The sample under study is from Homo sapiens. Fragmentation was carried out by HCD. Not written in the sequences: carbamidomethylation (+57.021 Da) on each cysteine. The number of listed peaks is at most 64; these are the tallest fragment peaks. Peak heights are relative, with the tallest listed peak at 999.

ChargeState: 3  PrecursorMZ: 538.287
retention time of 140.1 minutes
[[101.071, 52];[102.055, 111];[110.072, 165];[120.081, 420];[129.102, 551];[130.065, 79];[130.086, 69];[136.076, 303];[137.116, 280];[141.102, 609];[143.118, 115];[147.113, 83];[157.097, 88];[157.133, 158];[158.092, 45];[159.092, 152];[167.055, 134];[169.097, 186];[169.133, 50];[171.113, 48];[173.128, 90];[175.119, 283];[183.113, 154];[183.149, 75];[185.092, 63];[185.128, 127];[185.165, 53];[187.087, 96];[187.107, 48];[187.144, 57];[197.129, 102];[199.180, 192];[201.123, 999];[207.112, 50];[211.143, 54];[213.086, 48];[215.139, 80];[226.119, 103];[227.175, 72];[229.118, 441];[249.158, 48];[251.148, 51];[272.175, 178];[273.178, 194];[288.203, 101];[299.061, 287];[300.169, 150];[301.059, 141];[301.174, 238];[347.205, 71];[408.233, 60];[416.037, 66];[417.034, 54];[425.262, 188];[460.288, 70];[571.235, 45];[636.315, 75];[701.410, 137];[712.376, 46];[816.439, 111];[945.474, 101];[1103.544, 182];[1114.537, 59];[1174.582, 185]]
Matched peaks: 175.119 is y1+ | 288.203 is y2+ | 425.262 is y3+ | 701.410 is y5+ | 816.439 is y6+ | 945.474 is y7+ | 1103.544 is y9+ | 1174.582 is y10+ | 636.315 is y11++ | 229.118 is b2+ | 158.092 is y1-NH3+ | 408.233 is y3-NH3+ | 201.123 is a2+ | 226.119 is PAG internal | 571.235 is PAGTED internal | 102.055 is imm(E) | 110.072 is imm(H) | 136.076 is imm(Y)
Matches:
1. DLLPAGTEDYIHIR, 0.99
Calculated mass: 1611.8257 Da
Share of listed intensity explained: 37%
Bonds covered: 10 of 13
Observed mass: 1611.839 Da
Order taken from the database: D1-L2, G6-T7, Y10-I11